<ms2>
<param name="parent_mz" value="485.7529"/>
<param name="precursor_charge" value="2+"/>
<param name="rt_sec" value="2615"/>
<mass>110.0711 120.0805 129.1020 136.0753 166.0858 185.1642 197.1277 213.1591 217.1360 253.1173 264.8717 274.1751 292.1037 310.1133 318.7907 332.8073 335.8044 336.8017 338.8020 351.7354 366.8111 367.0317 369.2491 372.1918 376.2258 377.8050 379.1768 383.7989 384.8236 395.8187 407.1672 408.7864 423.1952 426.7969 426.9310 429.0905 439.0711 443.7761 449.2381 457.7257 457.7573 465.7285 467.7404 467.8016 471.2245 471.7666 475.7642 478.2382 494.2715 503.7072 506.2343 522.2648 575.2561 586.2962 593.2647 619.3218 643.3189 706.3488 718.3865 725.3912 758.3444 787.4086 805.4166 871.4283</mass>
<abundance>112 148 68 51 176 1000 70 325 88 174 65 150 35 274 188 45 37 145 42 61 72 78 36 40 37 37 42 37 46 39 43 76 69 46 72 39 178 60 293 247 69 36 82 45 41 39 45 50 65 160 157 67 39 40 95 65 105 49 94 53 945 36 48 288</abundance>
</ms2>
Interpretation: VIDGHPVSF
Reliability: confident
Chemical formula: C45H67N11O13
Monoisotopic mass: 969.4920 Da
Intensity explained: 59%
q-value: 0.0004
From protein: Laminin subunit alpha-4 (LAMA4, Q16363)
Location: 1797-1805
Organism: Homo sapiens
Observed mass: 969.491 Da
Order not fixed by the main ion series: none
Ion assignments: 110.0711: immonium H; 120.0805: immonium F; 166.0858: y1; 185.1642: a2; 197.1277: int PV; 213.1591: b2; 253.1173: y2; 310.1133: int DGH; 407.1672: int DGHP; 423.1952: int IDGH; 449.2381: y4; 494.2715: a5; 522.2648: b5; 586.2962: y5; 619.3218: b6; 643.3189: y6; 718.3865: b7; 758.3444: y7; 787.4086: b8-H2O; 805.4166: b8; 871.4283: y8

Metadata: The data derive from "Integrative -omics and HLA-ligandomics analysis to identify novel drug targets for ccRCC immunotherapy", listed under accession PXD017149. The sample material stems from Homo sapiens. Experimental condition: material: tumor tissue; clinical group: clear cell renal cell carcinoma; extract: HLA class I peptides (W6/32 immunoprecipitation). Protease: none. MS/MS on LTQ Orbitrap, fragmentation by HCD.